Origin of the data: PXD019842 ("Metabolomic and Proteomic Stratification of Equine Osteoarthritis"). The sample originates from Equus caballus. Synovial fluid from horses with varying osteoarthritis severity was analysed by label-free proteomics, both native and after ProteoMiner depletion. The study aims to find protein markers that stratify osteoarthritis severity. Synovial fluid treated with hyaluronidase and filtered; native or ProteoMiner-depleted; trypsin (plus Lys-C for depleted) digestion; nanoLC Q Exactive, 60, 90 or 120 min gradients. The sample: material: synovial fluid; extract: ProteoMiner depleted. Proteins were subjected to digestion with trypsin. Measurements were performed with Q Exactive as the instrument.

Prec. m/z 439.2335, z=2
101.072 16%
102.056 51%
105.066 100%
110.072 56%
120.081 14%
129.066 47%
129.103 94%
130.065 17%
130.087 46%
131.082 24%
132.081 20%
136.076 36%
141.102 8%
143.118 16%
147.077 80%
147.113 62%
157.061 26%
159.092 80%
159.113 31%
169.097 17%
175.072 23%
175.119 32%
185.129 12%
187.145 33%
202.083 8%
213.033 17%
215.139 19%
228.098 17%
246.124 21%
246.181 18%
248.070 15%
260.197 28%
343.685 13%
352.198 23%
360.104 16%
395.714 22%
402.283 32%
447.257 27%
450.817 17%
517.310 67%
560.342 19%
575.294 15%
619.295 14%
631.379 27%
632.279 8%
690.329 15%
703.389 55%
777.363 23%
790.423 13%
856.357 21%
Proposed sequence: SSWDRVK
P(correct): 99%
PTMs: none
Theoretical neutral mass: 876.4454 Da
Error: +8.1 ppm
Matched intensity: 44%
Cleavages seen: 6 of 6
Observed mass: 876.452 Da
Cleavage: one end was not made by the enzyme
Residues the ladder does not order: none
Ion assignments: 129.103 y1-H2O | 130.087 y1-NH3 | 147.077 a2 | 147.113 y1 | 157.061 b2-H2O | 159.092 W immonium | 175.072 b2 | 246.181 y2 | 343.685 y5-NH3^2 | 352.198 y5^2 | 395.714 y6^2 | 402.283 y3 | 517.310 y4 | 632.279 b5 | 703.389 y5 | 790.423 y6